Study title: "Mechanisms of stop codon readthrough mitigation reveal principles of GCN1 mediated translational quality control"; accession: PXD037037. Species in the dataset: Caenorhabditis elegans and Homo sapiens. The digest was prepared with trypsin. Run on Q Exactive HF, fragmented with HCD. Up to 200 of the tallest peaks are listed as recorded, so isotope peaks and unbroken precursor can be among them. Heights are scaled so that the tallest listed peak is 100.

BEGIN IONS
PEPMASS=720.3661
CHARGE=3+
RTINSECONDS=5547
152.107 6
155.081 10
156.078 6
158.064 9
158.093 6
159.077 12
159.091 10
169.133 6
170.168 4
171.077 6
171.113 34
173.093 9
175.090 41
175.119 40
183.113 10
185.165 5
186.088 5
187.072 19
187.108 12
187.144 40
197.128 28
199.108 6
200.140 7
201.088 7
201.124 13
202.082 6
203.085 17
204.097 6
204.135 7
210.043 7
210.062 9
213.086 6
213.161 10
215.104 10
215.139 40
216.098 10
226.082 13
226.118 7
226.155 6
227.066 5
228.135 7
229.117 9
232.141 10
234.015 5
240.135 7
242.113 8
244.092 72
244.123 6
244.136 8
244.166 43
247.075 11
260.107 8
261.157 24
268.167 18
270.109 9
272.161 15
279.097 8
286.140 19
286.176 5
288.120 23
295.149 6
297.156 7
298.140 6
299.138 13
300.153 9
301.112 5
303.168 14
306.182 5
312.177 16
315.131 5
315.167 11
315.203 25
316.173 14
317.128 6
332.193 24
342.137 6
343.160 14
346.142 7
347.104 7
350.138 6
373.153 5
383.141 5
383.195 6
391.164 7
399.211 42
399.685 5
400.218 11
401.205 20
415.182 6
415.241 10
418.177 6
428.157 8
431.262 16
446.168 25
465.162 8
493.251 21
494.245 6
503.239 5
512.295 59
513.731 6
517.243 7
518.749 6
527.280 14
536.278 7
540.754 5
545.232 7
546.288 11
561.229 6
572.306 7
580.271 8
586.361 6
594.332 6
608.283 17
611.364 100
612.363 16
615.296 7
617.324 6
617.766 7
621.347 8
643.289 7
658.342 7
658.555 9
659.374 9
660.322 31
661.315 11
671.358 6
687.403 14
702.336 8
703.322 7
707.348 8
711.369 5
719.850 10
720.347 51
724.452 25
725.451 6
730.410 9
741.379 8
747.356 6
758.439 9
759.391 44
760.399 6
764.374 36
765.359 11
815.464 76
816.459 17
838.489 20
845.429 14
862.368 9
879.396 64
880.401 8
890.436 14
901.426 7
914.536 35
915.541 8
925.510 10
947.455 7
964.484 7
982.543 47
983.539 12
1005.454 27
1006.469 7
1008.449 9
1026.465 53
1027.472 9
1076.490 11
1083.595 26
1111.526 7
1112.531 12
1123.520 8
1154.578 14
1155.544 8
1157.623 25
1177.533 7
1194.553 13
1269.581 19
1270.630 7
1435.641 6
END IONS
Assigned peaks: y(1) at 175.119, y(2) at 312.177, y(3) at 399.211, y(4) at 512.295, y(5) at 611.364, y(5)++ at 306.182, y(6) at 724.452, y(7) at 838.489, y(8) at 925.510, y(9) at 982.543, y(10) at 1083.595, b(6) at 660.322, b(7) at 759.391, b(8) at 890.436, b(9) at 1005.454, b(9)++ at 503.239, b(10) at 1076.490, b(11) at 1177.533, b(14) at 1435.641, y(1)-NH3 at 158.093, y(2)-NH3 at 295.149, y(5)-NH3 at 594.332, b(4)-NH3++ at 215.104, b(5)-H2O at 527.280, b(6)-NH3 at 643.289, b(7)-H2O at 741.379, b(11)-H2O++ at 580.271, internal DAT-H2O at 270.109, internal DAT at 288.120, internal SNI-H2O at 297.156, internal SNI at 315.167, internal DVM at 346.142, internal SVDV at 401.205, y(3) isotope at 400.218, y(5) isotope at 612.363, y(6) isotope at 725.451, b(7) isotope at 760.399, y(9) isotope at 983.539
Assignment: KTESVDVMDATGSNIVLSHR (prob. 99%)
Modified residues: none; Elemental formula: C89H151N27O33S; Precursor error: +3.5 ppm; Explained intensity: 29%; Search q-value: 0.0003; From protein: NADH-ubiquinone oxidoreductase 75 kDa subunit, mitochondrial (nuo-5, Q9N4Y8); Stretches of unproven order: K1-D6